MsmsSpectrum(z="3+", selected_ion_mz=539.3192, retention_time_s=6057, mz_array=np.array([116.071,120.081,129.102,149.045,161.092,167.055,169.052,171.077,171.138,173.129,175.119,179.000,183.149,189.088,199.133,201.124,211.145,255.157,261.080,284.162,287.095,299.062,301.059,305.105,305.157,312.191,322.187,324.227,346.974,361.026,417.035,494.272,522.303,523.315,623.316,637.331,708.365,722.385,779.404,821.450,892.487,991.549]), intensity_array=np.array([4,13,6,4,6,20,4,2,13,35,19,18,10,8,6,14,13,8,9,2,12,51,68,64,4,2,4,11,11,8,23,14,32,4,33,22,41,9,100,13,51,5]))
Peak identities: y8 = 892.49, y6 = 708.37, a2 = 173.13, y4 = 522.30, y5 = 637.33, y1 = 175.12, b2 = 201.12, immonium F = 120.08, y7 = 821.45, internal PLL = 324.23, y9 = 991.55, y2-NH3 = 305.16, y2 = 322.19, internal LTP = 312.19, b3-H2O = 284.16
First choice: SLTPLLVAIADTVFR (confidence 99%)
Modified residues: none; Chemical formula: C75H126N18O21; Precursor mass error: +0.8 ppm; Bond coverage: 9 of 14; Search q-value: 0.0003; Protein: GDP-fucose transporter 1 (GFT1, Q84L08); Residues: 110-124; Taxon: Arabidopsis thaliana; Observed mass: 1614.936 Da

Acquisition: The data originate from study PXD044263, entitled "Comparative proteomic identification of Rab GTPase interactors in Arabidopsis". Sampled organism(s): Arabidopsis thaliana. Sample conditions: strain: Col-0; material: roots; treatment: naphthyl acetic acid; dose: 5 µM; time: 3 days after treatment (17 days growth); medium: 0.3x Murashige and Skoog, 1% sucrose, liquid; extract: anti-GFP co-immunoprecipitation of crosslinked microsomes. The digestion used trypsin. MS used: Q Exactive.